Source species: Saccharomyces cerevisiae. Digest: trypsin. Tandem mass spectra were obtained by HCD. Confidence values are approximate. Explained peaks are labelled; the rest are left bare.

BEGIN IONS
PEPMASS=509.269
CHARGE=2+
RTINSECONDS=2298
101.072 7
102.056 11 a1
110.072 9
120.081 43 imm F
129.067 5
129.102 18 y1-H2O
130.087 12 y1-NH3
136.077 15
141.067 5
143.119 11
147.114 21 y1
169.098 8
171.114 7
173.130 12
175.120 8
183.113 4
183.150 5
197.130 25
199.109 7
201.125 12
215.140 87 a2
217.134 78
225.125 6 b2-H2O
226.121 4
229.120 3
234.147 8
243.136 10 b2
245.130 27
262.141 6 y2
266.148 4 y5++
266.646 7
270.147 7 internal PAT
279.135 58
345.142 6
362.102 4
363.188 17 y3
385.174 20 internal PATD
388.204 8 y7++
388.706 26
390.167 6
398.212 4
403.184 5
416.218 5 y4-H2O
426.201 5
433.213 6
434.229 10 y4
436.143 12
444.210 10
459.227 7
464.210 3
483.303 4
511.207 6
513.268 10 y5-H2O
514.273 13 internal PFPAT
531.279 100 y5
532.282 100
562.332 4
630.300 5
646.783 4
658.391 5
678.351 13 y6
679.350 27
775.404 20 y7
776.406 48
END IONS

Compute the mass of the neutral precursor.
From (m/z − 1.00728) × 2 we get 1016.523 Da.

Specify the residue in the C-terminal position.
Lysine, K.

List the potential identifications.
ELPFPATDK
Confidence: secure, 99%